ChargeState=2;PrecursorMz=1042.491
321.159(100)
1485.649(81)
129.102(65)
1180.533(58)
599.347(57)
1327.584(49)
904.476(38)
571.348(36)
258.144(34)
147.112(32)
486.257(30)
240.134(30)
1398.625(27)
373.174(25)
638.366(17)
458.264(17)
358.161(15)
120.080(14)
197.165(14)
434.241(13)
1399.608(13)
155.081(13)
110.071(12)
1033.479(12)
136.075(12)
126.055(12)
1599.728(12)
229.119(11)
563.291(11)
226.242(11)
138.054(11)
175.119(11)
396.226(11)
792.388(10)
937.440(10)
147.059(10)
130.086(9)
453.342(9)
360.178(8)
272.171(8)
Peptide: KEDLISAFGTDDQTEIC(pam)K
Estimated confidence: good, 90%
Other candidates: -
Modifications: propionamide on C17
Molecular formula: C88H142N22O34S
Theoretical neutral mass: 2082.9780 Da
Explained intensity: 80%
Source protein: Ribosome maturation protein SBDS (SBDS, Q9Y3A5)
Position in protein: 68-85
Taxon: Homo sapiens
Measured neutral mass: 2082.967 Da
Order not fixed by the main ion series: K1-E2, G9-D12, Q13-T14
Labelled peaks: 120.08 (immonium F), 129.10 (y1-18), 130.09 (y1-17), 147.11 (y1), 229.12 (int(DL)), 240.13 (b2-18), 258.14 (b2), 321.16 (y2), 358.16 (int(EDL)), 373.17 (b3), 434.24 (y3), 458.26 (a4), 486.26 (b4), 563.29 (y4), 571.35 (a5), 599.35 (b5), 792.39 (y6), 904.48 (b8), 1033.48 (p-18(2+)), 1180.53 (y10), 1327.58 (y11), 1398.63 (y12), 1485.65 (y13)

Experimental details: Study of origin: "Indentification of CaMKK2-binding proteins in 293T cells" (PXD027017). This sample is of Homo sapiens origin. Sample details: strain: HEK293T; material: cells; genotype: Flag empty vector; treatment: pull-down control (Flag empty vector); extract: anti-Flag immunoprecipitate. Digestion protease: trypsin. These are HCD spectra acquired on Q Exactive.